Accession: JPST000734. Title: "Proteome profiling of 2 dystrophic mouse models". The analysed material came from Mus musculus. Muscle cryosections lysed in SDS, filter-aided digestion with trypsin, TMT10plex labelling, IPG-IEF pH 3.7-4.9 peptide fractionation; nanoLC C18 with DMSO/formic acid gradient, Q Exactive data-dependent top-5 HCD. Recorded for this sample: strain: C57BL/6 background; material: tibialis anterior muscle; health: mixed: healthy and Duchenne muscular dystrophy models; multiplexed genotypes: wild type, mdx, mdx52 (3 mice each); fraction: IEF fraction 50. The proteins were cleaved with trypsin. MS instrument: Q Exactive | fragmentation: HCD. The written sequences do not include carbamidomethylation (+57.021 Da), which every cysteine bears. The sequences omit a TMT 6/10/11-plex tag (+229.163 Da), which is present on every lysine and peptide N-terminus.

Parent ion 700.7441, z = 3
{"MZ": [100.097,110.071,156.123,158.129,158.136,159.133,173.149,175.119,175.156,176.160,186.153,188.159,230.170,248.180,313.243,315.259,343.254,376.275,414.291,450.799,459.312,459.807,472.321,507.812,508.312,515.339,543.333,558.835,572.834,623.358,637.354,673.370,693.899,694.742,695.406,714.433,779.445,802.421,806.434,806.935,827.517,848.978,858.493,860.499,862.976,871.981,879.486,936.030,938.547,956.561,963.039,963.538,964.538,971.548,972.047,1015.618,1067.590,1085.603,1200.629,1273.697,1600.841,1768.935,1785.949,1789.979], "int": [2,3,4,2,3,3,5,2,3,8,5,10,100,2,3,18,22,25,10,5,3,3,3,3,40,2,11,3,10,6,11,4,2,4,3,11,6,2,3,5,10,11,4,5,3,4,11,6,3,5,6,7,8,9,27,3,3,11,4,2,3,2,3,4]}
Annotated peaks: 230.170 [cleaved tag] | 315.259 [a1] | 343.254 [b1] | 376.275 [y1] | 414.291 [b2] | 450.799 [b4^2+] | 508.312 [b5^2+] | 515.339 [a3] | 543.333 [b3] | 572.834 [b6^2+] | 637.354 [b7^2+] | 673.370 [internal AEKD] | 693.899 [b8^2+] | 694.742 [precursor-H2O^3+] | 714.433 [y4] | 779.445 [y9^2+] | 806.434 [b10^2+] | 806.935 [b10^2+ isotope] | 827.517 [y5] | 862.976 [b11^2+] | 879.486 [y11^2+] | 938.547 [y6-H2O] | 956.561 [y6] | 1015.618 [b5] | 1067.590 [y7-H2O] | 1085.603 [y7] | 1200.629 [y8] | 1273.697 [b7]
Candidates:
* IAEKDEEID(-18.01)QLK (prob. 0.85)
Theoretical neutral mass: 2099.2083 Da
Intensity explained: 65%
Bonds covered: 10 of 11
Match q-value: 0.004
Measured neutral mass: 2099.210 Da
Order not shown by the fragments: D9-Q10